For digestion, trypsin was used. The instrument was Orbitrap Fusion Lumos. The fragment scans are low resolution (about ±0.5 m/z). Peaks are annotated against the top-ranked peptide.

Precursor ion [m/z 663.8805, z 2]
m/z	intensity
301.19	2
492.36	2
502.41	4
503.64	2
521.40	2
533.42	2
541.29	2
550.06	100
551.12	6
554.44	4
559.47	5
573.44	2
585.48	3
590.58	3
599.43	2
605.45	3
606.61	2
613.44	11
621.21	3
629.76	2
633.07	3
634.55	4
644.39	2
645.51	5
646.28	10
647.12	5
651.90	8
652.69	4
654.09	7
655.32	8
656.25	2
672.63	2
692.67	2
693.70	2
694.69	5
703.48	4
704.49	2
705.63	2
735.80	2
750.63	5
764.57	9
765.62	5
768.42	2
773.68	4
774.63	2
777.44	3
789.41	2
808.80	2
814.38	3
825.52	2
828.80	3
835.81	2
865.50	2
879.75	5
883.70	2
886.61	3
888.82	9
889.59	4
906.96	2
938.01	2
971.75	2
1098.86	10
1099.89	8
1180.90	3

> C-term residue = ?
Lysine (K).

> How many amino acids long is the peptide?
The peptide is 12 residues long.

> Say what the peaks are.
y4 at 502.41, y5 at 559.47, y7 at 773.68, y8 at 886.61, y10 at 1098.86, y10^2 at 550.06, b5 at 554.44, b7 at 768.42, b11 at 1180.90, b7-H2O at 750.63, y7 isotope at 774.63, y10 isotope at 1099.89

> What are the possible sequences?
* DLPDLTLGELLK - 0.99

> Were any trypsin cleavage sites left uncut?
No missed cleavages.

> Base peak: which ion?
The m/z 550.06 peak is y10^2, meaning the last 10 residues (PDLTLGELLK), charge 2+.